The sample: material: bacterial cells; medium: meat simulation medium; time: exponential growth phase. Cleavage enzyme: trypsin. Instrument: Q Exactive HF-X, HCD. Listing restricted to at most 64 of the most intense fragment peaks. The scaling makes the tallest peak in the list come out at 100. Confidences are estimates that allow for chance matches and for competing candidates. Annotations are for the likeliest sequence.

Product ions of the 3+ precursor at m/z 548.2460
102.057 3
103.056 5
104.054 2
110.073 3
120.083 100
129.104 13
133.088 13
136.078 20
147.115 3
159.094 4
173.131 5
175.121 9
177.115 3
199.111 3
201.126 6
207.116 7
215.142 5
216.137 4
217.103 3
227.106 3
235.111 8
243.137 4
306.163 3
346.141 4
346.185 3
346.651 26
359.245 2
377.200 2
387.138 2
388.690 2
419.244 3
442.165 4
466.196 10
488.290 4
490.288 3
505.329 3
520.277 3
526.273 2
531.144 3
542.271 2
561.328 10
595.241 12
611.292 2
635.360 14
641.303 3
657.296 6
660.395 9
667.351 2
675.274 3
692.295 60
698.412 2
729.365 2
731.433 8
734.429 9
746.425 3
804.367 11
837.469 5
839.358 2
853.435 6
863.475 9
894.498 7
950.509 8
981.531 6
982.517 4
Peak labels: 120.08 -> immonium F | 692.30 -> y5+ | 346.65 -> y5++ | 136.08 -> immonium Y | 595.24 -> y4+ | 804.37 -> b6+ | 466.20 -> y3+ | 175.12 -> y1+ | 657.30 -> b5+ | 442.17 -> internal-YYD | 216.14 -> b2+ | 199.11 -> b2-NH3+ | 306.16 -> y2+ | 102.06 -> immonium E | 227.11 -> internal-PE | 675.27 -> y5-NH3+ | 104.05 -> immonium M | 387.14 -> internal-PEC[Carbamidomethyl] | 839.36 -> y6+ | 542.27 -> b4+
Possible identities:
  SKYYDFFPEC[Carbamidomethyl]MR (99%)
Modifications: carbamidomethylation on C10
Chemical formula: C75H103N17O21S2
Calculated monoisotopic mass: 1641.6956 Da
Mass error: +12.5 ppm
Matched intensity: 56%
Order not shown by the fragments: S1-K2